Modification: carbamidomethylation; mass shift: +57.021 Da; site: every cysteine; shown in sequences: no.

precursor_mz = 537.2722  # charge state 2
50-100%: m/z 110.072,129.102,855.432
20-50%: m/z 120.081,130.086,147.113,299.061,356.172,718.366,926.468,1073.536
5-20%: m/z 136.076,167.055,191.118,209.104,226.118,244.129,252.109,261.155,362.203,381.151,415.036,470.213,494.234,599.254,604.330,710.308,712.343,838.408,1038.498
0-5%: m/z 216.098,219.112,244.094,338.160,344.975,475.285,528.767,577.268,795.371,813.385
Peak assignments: 110.07 imm(H), 120.08 imm(F), 129.10 y1-H2O, 130.09 y1-NH3, 147.11 y1, 191.12 a2, 209.10 int. AH, 216.10 int. TN, 219.11 b2, 244.09 int. NE, 244.13 y2-NH3, 252.11 int. HN, 261.16 y2, 338.16 b3-H2O, 356.17 b3, 362.20 y3, 381.15 int. HNE, 470.21 b4, 475.29 y4, 494.23 int. HNEL, 528.77 precursor-NH3++, 599.25 b5, 604.33 y5, 712.34 b6, 718.37 y6, 795.37 b7-H2O, 813.39 b7, 838.41 y7-NH3, 855.43 y7, 926.47 y8, 1073.54 precursor
Best candidate: FAHNELTNK (0.99)
PTMs: none | Precursor error: -0.3 ppm | Explained intensity: 87% | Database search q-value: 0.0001 | From protein: Fibromodulin (fmoda, Q4V9E0) | Protein positions: 241-249 | Order not fixed by the main ion series: none

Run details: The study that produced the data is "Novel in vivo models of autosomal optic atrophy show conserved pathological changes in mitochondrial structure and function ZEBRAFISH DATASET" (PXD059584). The specimen is from Danio rerio. Conditions of this sample: material: larval heads. enzyme=trypsin. Source instrument: Q Exactive. Peaks come from MaxQuant's processed lists, in which most multiply charged fragments are given as 1+.